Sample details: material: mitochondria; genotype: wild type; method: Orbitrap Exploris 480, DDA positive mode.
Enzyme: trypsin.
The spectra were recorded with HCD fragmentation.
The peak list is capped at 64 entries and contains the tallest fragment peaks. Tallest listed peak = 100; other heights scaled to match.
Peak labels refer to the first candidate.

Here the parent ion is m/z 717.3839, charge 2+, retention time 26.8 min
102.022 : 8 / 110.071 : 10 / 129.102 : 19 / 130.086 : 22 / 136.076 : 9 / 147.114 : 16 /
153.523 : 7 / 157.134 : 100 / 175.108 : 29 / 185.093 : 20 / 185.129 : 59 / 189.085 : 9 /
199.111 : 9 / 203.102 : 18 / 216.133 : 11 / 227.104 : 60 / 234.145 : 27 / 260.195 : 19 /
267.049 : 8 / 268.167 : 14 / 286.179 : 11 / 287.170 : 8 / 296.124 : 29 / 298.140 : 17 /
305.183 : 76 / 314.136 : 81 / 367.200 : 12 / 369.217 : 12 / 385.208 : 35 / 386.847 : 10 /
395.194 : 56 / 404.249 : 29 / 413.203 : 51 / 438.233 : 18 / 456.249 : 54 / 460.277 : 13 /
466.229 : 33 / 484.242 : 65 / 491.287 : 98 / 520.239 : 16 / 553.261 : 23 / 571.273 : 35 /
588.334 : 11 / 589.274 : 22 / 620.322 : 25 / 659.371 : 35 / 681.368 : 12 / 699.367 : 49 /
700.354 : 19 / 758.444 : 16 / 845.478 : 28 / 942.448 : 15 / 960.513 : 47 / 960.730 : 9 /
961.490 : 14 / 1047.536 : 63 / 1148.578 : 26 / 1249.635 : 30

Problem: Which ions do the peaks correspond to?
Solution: 147.114 (y1); 260.195 (y2); 460.277 (y4); 588.334 (y5); 659.371 (y6); 758.444 (y7); 845.478 (y8); 960.513 (y9); 1047.536 (y10); 1148.578 (y11); 1249.635 (y12); 185.129 (b2); 286.179 (b3); 589.274 (b6); 129.102 (y1-18); 130.086 (y1-17); 268.167 (b3-18); 369.217 (b4-18); 456.249 (b5-18); 571.273 (b6-18); 157.134 (a2)

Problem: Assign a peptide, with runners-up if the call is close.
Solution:
  AITTSN[Deamidated]SVAQAELK (0.99)

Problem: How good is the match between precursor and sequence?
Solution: m/z (calc) = 717.3777; error = +8.6 ppm.